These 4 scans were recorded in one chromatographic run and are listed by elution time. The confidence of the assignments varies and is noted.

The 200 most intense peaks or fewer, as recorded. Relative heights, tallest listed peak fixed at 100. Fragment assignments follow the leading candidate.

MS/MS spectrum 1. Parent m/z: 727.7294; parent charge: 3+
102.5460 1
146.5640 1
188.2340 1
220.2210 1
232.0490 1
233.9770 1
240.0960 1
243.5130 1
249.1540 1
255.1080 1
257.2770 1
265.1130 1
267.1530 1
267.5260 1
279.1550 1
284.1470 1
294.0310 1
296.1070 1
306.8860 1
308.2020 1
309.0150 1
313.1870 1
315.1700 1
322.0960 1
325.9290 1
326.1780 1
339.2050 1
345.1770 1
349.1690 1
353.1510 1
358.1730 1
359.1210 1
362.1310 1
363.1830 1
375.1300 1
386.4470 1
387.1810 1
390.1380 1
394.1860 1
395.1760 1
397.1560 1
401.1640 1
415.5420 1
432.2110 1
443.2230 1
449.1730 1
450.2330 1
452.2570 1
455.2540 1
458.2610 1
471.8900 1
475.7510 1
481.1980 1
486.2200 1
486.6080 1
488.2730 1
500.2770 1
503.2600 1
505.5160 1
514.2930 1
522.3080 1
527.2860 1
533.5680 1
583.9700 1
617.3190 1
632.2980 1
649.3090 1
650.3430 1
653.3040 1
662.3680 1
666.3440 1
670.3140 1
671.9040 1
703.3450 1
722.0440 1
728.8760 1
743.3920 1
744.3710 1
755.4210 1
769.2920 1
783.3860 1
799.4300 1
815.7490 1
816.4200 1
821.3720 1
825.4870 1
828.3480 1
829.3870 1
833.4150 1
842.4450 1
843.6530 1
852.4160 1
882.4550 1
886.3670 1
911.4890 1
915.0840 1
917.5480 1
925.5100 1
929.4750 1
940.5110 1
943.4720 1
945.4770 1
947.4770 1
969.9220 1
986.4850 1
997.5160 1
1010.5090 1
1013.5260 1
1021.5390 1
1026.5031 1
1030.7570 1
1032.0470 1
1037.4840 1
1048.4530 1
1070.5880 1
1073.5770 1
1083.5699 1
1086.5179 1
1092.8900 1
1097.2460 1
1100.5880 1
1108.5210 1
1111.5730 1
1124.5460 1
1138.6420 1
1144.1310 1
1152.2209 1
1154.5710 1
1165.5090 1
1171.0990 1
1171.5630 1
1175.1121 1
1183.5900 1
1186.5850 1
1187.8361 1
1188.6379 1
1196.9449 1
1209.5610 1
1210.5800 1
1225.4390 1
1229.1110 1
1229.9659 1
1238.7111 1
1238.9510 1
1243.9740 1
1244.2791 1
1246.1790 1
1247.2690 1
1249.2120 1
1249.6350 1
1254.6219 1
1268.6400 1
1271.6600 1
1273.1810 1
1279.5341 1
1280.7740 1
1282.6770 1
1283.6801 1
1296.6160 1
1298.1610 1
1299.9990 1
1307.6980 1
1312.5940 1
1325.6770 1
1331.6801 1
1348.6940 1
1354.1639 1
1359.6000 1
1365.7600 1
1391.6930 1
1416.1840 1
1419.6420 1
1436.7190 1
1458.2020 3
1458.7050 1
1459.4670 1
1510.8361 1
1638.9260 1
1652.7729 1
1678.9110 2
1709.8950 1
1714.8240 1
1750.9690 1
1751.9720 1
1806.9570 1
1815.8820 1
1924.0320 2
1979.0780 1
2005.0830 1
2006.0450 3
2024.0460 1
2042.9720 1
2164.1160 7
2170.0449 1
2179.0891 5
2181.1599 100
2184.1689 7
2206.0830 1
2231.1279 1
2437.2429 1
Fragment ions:
2181.1599 prec
1678.9110 b14
816.4200 y7
703.3450 y6
783.3860 b6
1806.9570 b15
722.0440 prec-NH3^3
1751.9720 y15-NH3
632.2980 y5
670.3140 b5
503.2600 y4
882.4550 b7
1750.9690 y15-H2O
1010.5090 b8
1138.6420 b9
1282.6770 y11-NH3
1365.7600 b11
1283.6801 y11-NH3 13C
358.1730 y3-NH3
Sequences that fit:
- (+42.01)-VDREQLVQKARLAEQAER (possible, 60%)
- something else (possible, 40%)

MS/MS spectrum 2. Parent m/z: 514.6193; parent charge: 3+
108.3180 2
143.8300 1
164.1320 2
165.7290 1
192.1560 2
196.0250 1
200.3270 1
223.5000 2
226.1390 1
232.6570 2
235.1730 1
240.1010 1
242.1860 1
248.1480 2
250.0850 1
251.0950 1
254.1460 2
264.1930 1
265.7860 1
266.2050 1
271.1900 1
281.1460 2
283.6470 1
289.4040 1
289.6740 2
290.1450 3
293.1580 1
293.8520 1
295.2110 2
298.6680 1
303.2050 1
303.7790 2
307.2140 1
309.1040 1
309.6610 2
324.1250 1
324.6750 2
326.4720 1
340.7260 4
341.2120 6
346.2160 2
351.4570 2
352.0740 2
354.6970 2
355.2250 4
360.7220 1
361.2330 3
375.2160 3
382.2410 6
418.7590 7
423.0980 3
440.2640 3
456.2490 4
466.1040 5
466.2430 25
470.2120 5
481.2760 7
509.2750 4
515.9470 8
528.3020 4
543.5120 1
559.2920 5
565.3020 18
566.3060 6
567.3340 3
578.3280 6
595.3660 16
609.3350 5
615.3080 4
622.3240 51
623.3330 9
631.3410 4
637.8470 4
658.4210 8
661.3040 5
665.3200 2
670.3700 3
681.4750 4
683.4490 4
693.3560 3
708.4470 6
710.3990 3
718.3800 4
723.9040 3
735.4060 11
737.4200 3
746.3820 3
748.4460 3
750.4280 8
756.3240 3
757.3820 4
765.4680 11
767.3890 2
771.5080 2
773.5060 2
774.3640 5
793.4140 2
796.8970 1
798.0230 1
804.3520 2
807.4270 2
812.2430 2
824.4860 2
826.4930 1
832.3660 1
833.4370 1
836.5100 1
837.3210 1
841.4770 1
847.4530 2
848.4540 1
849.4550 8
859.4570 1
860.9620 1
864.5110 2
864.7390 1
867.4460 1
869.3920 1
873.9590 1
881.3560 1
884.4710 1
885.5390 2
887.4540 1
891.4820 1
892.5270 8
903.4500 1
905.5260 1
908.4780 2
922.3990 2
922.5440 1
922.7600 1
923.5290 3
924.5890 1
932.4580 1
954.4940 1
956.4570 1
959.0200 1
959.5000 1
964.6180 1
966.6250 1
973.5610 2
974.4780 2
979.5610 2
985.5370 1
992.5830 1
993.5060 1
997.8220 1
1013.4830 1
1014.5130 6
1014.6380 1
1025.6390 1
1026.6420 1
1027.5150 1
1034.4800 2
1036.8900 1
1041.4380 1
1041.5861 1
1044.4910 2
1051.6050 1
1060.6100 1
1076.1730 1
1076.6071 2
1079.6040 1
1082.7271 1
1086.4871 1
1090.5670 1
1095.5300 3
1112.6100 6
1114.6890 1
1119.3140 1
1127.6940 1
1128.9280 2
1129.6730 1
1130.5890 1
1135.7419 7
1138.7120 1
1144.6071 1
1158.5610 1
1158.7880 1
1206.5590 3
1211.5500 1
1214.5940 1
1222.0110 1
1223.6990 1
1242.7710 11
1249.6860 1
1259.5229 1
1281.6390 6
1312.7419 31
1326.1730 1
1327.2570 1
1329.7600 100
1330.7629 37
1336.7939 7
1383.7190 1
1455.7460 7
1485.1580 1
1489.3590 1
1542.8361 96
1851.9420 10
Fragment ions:
1329.7600 y12
622.3240 y6
1330.7629 y12 13C
1312.7419 y12-NH3
565.3020 y5
735.4060 y7
623.3330 y6 13C
849.4550 y8
708.4470 PRKVNL internal
566.3060 y5 13C
718.3800 y7-NH3
1076.6071 b10
Sequences that fit:
- PDPRKVNLGVGAYR (confident, 99%)
Species: Mus musculus

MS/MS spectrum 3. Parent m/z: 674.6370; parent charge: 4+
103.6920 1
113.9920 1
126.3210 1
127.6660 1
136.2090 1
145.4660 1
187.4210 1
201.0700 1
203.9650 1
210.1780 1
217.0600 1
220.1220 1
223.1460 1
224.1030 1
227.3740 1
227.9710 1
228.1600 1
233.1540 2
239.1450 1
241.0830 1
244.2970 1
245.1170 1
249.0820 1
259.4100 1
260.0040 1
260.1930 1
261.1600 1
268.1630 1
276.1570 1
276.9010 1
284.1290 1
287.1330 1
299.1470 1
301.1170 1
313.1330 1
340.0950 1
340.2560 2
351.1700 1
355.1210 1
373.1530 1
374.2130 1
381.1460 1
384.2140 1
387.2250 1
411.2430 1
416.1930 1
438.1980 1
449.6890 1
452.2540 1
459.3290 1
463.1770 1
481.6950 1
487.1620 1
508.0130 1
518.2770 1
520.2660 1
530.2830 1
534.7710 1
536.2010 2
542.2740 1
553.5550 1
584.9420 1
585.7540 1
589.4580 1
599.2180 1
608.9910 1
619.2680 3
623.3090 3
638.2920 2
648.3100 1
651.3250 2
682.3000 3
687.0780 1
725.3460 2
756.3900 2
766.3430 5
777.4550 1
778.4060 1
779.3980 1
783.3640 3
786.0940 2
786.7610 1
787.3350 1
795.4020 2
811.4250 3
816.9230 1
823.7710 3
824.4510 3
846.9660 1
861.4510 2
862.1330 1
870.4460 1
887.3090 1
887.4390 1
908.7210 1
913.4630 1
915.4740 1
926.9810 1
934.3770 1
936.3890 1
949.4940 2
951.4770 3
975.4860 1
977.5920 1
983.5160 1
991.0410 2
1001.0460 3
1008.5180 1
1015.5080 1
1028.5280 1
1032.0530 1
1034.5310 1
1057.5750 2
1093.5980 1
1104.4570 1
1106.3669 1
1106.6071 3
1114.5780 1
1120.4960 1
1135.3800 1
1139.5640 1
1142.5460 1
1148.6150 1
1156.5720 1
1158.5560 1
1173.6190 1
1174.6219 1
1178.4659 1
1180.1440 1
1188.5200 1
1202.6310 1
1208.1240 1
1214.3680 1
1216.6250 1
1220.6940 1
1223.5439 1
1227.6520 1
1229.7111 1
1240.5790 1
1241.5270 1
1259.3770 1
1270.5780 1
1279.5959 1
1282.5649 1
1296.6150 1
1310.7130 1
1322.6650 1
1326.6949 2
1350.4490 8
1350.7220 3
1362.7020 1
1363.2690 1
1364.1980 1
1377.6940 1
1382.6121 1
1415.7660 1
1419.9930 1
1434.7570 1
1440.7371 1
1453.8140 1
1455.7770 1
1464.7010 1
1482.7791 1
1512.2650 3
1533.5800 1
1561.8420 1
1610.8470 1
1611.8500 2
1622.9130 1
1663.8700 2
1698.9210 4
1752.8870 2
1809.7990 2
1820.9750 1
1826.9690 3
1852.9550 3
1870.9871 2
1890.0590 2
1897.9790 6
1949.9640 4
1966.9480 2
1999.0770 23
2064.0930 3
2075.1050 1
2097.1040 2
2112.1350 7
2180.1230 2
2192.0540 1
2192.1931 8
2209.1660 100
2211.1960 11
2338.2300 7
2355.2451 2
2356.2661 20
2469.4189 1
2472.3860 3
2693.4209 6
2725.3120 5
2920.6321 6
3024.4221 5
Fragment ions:
2209.1660 y18
1999.0770 y16
2356.2661 y19
2192.1931 y18-NH3
2112.1350 y17
2338.2300 y19-H2O
1897.9790 y15
1698.9210 y13
1826.9690 y14
823.7710 y20^3
949.4940 y15^2
991.0410 y16-H2O^2
1663.8700 b14-NH3
786.0940 y19^3
340.2560 b3
518.2770 y4
381.1460 HEN internal
260.1930 y2
1415.7660 y11-NH3
1561.8420 y12
Sequences that fit:
- LLLFPLTAQHENFRKKQIEELK (probable, 90%)
Species: Mus musculus

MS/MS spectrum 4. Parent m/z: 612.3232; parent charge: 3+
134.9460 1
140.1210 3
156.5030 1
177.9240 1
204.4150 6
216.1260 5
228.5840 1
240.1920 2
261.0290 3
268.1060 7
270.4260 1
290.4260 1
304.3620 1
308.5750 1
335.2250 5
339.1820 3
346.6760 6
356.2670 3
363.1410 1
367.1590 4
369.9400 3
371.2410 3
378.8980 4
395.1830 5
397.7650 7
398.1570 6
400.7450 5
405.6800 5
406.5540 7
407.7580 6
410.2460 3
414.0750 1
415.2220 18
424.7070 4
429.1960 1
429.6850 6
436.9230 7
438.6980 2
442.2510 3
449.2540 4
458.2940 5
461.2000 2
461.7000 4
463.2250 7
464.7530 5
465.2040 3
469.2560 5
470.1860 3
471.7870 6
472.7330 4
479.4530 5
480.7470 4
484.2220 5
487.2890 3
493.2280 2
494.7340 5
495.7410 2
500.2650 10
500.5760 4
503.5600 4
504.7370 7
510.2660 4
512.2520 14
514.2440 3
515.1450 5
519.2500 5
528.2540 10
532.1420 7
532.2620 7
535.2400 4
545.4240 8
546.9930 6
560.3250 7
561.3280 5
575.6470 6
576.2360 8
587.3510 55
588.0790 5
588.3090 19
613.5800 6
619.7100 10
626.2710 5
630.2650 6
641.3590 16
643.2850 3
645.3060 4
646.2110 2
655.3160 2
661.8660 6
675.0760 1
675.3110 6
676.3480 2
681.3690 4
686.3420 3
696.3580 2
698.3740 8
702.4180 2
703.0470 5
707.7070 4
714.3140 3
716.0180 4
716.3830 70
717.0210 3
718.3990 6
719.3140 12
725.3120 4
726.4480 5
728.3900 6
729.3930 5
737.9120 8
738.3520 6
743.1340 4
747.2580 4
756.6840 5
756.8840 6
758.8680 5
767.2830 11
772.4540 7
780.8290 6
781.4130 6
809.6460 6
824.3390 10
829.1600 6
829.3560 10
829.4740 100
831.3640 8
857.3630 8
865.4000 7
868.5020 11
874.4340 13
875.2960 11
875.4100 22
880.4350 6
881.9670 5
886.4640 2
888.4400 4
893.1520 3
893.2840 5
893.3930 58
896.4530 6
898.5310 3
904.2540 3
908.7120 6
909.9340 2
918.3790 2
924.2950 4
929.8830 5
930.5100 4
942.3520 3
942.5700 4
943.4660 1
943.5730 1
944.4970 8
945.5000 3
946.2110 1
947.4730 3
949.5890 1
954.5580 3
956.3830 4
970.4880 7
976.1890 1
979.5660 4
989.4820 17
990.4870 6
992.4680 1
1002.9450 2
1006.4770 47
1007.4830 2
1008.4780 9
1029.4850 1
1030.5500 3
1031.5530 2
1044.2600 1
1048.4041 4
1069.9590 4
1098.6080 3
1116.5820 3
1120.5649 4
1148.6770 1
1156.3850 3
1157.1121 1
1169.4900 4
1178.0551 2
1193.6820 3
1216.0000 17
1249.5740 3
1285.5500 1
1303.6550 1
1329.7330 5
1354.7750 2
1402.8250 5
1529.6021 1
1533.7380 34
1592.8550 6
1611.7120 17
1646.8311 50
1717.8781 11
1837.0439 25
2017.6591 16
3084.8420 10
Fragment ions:
829.4740 y7
716.3830 y6
893.3930 b9
587.3510 y5
1646.8311 b15
1006.4770 b10
1533.7380 b14
875.4100 b9-H2O
588.3090 b6
698.3740 y6-H2O
865.4000 a9
471.7870 y8^2
395.1830 b8-NH3^2
758.8680 b14-NH3^2
494.7340 b10-H2O^2
942.5700 y8
1098.6080 y10-H2O
1007.4830 b10 13C
943.5730 y8 13C
Sequences that fit:
- KTGTAEMSSILEERILG (probable, 90%)
Species: Mus musculus

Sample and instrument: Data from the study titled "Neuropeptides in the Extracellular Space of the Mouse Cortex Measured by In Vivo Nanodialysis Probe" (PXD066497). Derived from Mus musculus. Dialysate: collected in capillaries, C18 ZipTip cleanup. Tissue: three-step extraction (water, acidified acetone, 0.25% formic acid). nanoElute C18 column (75 µm x 150 mm), 0.1% formic acid/acetonitrile gradient, timsTOF Pro, DDA-PASEF or PRM-PASEF. Enzyme field: none; sample not digested. Instrument used: timsTOF Pro.